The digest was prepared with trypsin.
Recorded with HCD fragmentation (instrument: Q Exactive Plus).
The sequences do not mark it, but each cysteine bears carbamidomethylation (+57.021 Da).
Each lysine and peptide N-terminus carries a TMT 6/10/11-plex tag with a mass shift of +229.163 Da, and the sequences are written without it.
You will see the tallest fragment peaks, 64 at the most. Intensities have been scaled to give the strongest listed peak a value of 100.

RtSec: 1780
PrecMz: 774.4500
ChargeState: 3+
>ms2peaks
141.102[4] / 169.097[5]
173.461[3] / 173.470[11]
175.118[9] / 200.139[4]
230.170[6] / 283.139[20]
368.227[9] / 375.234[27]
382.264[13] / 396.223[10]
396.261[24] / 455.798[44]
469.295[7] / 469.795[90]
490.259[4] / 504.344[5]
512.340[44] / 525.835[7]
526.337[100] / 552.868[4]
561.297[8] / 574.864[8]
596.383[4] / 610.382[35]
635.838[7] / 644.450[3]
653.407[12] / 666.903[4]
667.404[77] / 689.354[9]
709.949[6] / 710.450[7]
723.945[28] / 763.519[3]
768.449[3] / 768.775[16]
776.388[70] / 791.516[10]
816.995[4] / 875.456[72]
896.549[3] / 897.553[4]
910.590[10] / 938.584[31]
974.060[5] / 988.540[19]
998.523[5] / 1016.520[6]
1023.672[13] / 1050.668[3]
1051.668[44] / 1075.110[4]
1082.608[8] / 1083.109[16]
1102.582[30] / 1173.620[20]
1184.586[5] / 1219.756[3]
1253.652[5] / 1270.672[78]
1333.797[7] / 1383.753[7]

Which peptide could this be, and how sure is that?
- KGFFLPANIVSQADLSR | 0.99

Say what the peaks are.
141.10,internal-PA-CO
169.10,internal-PA
175.12,y1+
230.17,whole tag
283.14,internal-PAN
375.23,y3+
396.22,internal-LPAN
396.26,b3++
469.80,b4++
490.26,y4+
526.34,b5++
561.30,y5+
574.86,b6++
610.38,b7++
635.84,y12++
644.45,b2+
667.40,b8++
689.35,y6+
723.95,b9++
763.52,a3+
768.45,parent-H2O+++
768.78,parent-NH3+++
776.39,y7+
791.52,b3+
817.00,b11++
875.46,y8+
910.59,a4+
938.58,b4+
974.06,b14++
988.54,y9+
1023.67,a5+
1051.67,b5+
1102.58,y10+
1173.62,y11+
1219.76,b7+
1253.65,y12-NH3+
1270.67,y12+
1333.80,b8+
1383.75,y13+

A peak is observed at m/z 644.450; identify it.
Identity of m/z 644.450: b2+ - the first 2 residues (KG), charge 1+.

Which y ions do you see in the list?
y1, y3, y4, y5, y6, y7, y8, y9, y10, y11, y12 and y13.